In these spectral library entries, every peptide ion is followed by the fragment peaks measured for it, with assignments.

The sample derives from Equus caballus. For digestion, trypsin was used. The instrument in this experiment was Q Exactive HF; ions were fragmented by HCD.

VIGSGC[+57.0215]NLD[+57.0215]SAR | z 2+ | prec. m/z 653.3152
#1 Mz = 101.071, abundance = 33
#2 Mz = 110.071, abundance = 36
#3 Mz = 121.490, abundance = 35
#4 Mz = 129.102, abundance = 143
#5 Mz = 130.086, abundance = 21
#6 Mz = 133.043, abundance = 43, annotation = C(cam) immonium
#7 Mz = 136.075, abundance = 43
#8 Mz = 141.103, abundance = 29
#9 Mz = 142.122, abundance = 23
#10 Mz = 143.118, abundance = 50, annotation = IG-CO internal
#11 Mz = 145.060, abundance = 23, annotation = GS internal
#12 Mz = 147.058, abundance = 21
#13 Mz = 147.112, abundance = 26
#14 Mz = 159.076, abundance = 33, annotation = SA internal
#15 Mz = 171.113, abundance = 24, annotation = IG internal
#16 Mz = 175.119, abundance = 125, annotation = y1
#17 Mz = 185.165, abundance = 638, annotation = a2
#18 Mz = 187.144, abundance = 61
#19 Mz = 197.128, abundance = 34
#20 Mz = 200.139, abundance = 42, annotation = NL-CO internal
#21 Mz = 201.123, abundance = 22
#22 Mz = 204.134, abundance = 28
#23 Mz = 213.160, abundance = 165, annotation = b2
#24 Mz = 215.139, abundance = 30
#25 Mz = 218.060, abundance = 42, annotation = GC[+57.0215] internal
#26 Mz = 226.119, abundance = 22
#27 Mz = 228.133, abundance = 34, annotation = NL internal
#28 Mz = 231.098, abundance = 24
#29 Mz = 244.094, abundance = 29
#30 Mz = 246.155, abundance = 32, annotation = y2
#31 Mz = 258.146, abundance = 25, annotation = IGS internal
#32 Mz = 260.143, abundance = 169
#33 Mz = 262.151, abundance = 134
#34 Mz = 270.182, abundance = 50, annotation = b3
#35 Mz = 288.138, abundance = 70
#36 Mz = 333.189, abundance = 78, annotation = y3
#37 Mz = 345.141, abundance = 25
#38 Mz = 472.289, abundance = 122
#39 Mz = 505.236, abundance = 192, annotation = y4
#40 Mz = 538.235, abundance = 24, annotation = y10-H2O++
#41 Mz = 549.263, abundance = 25
#42 Mz = 572.216, abundance = 21
#43 Mz = 600.342, abundance = 25
#44 Mz = 603.778, abundance = 31, annotation = y11++
#45 Mz = 609.355, abundance = 39
#46 Mz = 618.320, abundance = 115, annotation = y5
#47 Mz = 715.339, abundance = 29, annotation = y6-NH3
#48 Mz = 732.363, abundance = 168, annotation = y6
#49 Mz = 777.828, abundance = 29
#50 Mz = 780.328, abundance = 36
#51 Mz = 863.364, abundance = 38
#52 Mz = 866.452, abundance = 34
#53 Mz = 892.393, abundance = 100, annotation = y7
#54 Mz = 949.415, abundance = 231, annotation = y8
#55 Mz = 964.415, abundance = 41
#56 Mz = 981.472, abundance = 30
#57 Mz = 1036.446, abundance = 149, annotation = y9
#58 Mz = 1063.472, abundance = 40
#59 Mz = 1075.458, abundance = 63, annotation = y10-H2O
#60 Mz = 1076.453, abundance = 67, annotation = y10-H2O iso1
#61 Mz = 1093.468, abundance = 1000, annotation = y10
#62 Mz = 1095.456, abundance = 27
#63 Mz = 1206.537, abundance = 41
#64 Mz = 1280.541, abundance = 36
Certainty: 90%

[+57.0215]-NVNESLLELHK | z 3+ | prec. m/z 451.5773
#1 Mz = 101.071, abundance = 67
#2 Mz = 102.055, abundance = 107, annotation = E immonium
#3 Mz = 110.072, abundance = 302, annotation = H immonium
#4 Mz = 120.081, abundance = 405
#5 Mz = 127.050, abundance = 205
#6 Mz = 129.102, abundance = 405, annotation = y1-H2O
#7 Mz = 130.086, abundance = 153, annotation = y1-NH3
#8 Mz = 131.118, abundance = 225
#9 Mz = 136.076, abundance = 129
#10 Mz = 143.118, abundance = 285
#11 Mz = 144.077, abundance = 158, annotation = a1
#12 Mz = 147.113, abundance = 217, annotation = y1
#13 Mz = 157.134, abundance = 144
#14 Mz = 158.092, abundance = 62
#15 Mz = 159.092, abundance = 66
#16 Mz = 167.080, abundance = 95
#17 Mz = 172.072, abundance = 83, annotation = b1
#18 Mz = 173.128, abundance = 88
#19 Mz = 175.119, abundance = 368
#20 Mz = 184.108, abundance = 157
#21 Mz = 185.128, abundance = 93
#22 Mz = 187.108, abundance = 105
#23 Mz = 187.144, abundance = 68
#24 Mz = 193.097, abundance = 135
#25 Mz = 197.092, abundance = 72
#26 Mz = 197.128, abundance = 70
#27 Mz = 198.124, abundance = 63
#28 Mz = 199.180, abundance = 63
#29 Mz = 200.140, abundance = 75
#30 Mz = 201.123, abundance = 80
#31 Mz = 204.134, abundance = 189
#32 Mz = 215.138, abundance = 78
#33 Mz = 216.098, abundance = 123
#34 Mz = 225.124, abundance = 121
#35 Mz = 226.119, abundance = 73
#36 Mz = 242.151, abundance = 179
#37 Mz = 243.146, abundance = 279, annotation = a2
#38 Mz = 244.093, abundance = 139
#39 Mz = 251.150, abundance = 106
#40 Mz = 254.150, abundance = 69
#41 Mz = 266.162, abundance = 116, annotation = y2-H2O
#42 Mz = 271.141, abundance = 137, annotation = b2
#43 Mz = 284.171, abundance = 243, annotation = y2
#44 Mz = 288.203, abundance = 80
#45 Mz = 313.115, abundance = 97
#46 Mz = 330.694, abundance = 131
#47 Mz = 380.193, abundance = 75, annotation = ELH internal
#48 Mz = 397.256, abundance = 156, annotation = y3
#49 Mz = 401.286, abundance = 68
#50 Mz = 416.266, abundance = 71
#51 Mz = 443.253, abundance = 188, annotation = ESLL internal
#52 Mz = 508.288, abundance = 94, annotation = y4-H2O
#53 Mz = 526.298, abundance = 255, annotation = y4
#54 Mz = 563.335, abundance = 103
#55 Mz = 601.403, abundance = 206
#56 Mz = 610.373, abundance = 99
#57 Mz = 621.382, abundance = 150
#58 Mz = 639.382, abundance = 295, annotation = y5
#59 Mz = 660.382, abundance = 1000
#60 Mz = 731.422, abundance = 74
#61 Mz = 752.466, abundance = 92, annotation = y6
#62 Mz = 787.425, abundance = 74
#63 Mz = 788.438, abundance = 106
#64 Mz = 839.499, abundance = 151, annotation = y7
Certainty: 85%

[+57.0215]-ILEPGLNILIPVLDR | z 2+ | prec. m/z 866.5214
#1 Mz = 110.072, abundance = 69
#2 Mz = 120.081, abundance = 217
#3 Mz = 129.102, abundance = 137
#4 Mz = 131.081, abundance = 51
#5 Mz = 136.076, abundance = 139
#6 Mz = 143.118, abundance = 743, annotation = a1
#7 Mz = 143.130, abundance = 47
#8 Mz = 144.077, abundance = 86
#9 Mz = 147.113, abundance = 71
#10 Mz = 155.082, abundance = 96, annotation = PG internal
#11 Mz = 158.093, abundance = 67, annotation = y1-NH3
#12 Mz = 159.076, abundance = 80
#13 Mz = 159.092, abundance = 83
#14 Mz = 171.113, abundance = 54, annotation = b1
#15 Mz = 175.119, abundance = 206, annotation = y1
#16 Mz = 177.103, abundance = 54
#17 Mz = 183.150, abundance = 73, annotation = IP-CO internal
#18 Mz = 186.125, abundance = 78
#19 Mz = 197.129, abundance = 71, annotation = PV internal
#20 Mz = 200.139, abundance = 111, annotation = LN-CO internal
#21 Mz = 201.124, abundance = 70
#22 Mz = 204.134, abundance = 66
#23 Mz = 211.144, abundance = 57, annotation = IP internal
#24 Mz = 211.181, abundance = 49
#25 Mz = 213.088, abundance = 61
#26 Mz = 215.139, abundance = 72
#27 Mz = 228.135, abundance = 76, annotation = LN internal
#28 Mz = 239.176, abundance = 48
#29 Mz = 243.140, abundance = 59
#30 Mz = 244.166, abundance = 223
#31 Mz = 254.151, abundance = 58
#32 Mz = 256.202, abundance = 911, annotation = a2
#33 Mz = 258.145, abundance = 58
#34 Mz = 268.166, abundance = 85, annotation = PGL internal
#35 Mz = 272.160, abundance = 137
#36 Mz = 284.197, abundance = 583, annotation = b2
#37 Mz = 285.156, abundance = 114, annotation = GLN internal
#38 Mz = 301.448, abundance = 105
#39 Mz = 337.187, abundance = 53
#40 Mz = 341.219, abundance = 51, annotation = LNI internal
#41 Mz = 365.182, abundance = 51
#42 Mz = 382.207, abundance = 157, annotation = PGLN internal
#43 Mz = 413.240, abundance = 302, annotation = b3
#44 Mz = 467.298, abundance = 66
#45 Mz = 478.266, abundance = 84
#46 Mz = 493.237, abundance = 58
#47 Mz = 495.293, abundance = 169, annotation = PGLNI internal
#48 Mz = 582.325, abundance = 51, annotation = y5-NH3
#49 Mz = 599.352, abundance = 640, annotation = y5
#50 Mz = 606.323, abundance = 81
#51 Mz = 608.382, abundance = 117, annotation = PGLNIL internal
#52 Mz = 660.402, abundance = 83, annotation = y12++
#53 Mz = 712.440, abundance = 245, annotation = y6
#54 Mz = 721.463, abundance = 91
#55 Mz = 825.523, abundance = 343, annotation = y7
#56 Mz = 938.606, abundance = 124, annotation = y8
#57 Mz = 1041.548, abundance = 48
#58 Mz = 1052.656, abundance = 248, annotation = y9
#59 Mz = 1065.448, abundance = 51
#60 Mz = 1114.611, abundance = 57
#61 Mz = 1222.743, abundance = 67, annotation = y11
#62 Mz = 1319.806, abundance = 1000, annotation = y12
#63 Mz = 1430.846, abundance = 55, annotation = y13-H2O
#64 Mz = 1448.856, abundance = 203, annotation = y13
Certainty: 85%